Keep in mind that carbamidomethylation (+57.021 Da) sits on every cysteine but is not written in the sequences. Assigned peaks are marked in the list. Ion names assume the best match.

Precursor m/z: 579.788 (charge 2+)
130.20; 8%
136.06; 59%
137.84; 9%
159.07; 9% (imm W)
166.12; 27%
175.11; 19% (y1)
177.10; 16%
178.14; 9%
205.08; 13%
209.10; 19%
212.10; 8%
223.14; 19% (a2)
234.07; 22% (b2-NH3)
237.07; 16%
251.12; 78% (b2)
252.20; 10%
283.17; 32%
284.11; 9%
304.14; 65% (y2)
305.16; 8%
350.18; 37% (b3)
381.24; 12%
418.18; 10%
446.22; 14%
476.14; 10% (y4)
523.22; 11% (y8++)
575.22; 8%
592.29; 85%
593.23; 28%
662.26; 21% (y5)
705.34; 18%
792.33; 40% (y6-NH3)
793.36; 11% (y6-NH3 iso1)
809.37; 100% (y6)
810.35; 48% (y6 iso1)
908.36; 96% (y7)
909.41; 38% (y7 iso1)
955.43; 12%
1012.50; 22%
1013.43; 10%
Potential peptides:
1. IHVFWGDER - very high, 99%
Formula: C54H75N15O14
Calculated monoisotopic mass: 1157.5618 Da
Intensity explained: 57%
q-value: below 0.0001
Source protein: 6-phosphogluconolactonase (pgl, Q118T7)
Protein's organism: Trichodesmium erythraeum
Order not shown by the fragments: G6-D7

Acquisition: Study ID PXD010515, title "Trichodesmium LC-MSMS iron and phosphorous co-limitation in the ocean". Biological source: Trichodesmium erythraeum IMS101. Sample details: strain: IMS101. For digestion, trypsin was used. Instrument = Orbitrap Fusion. Fragment masses are of low resolution, good to about 0.5 m/z.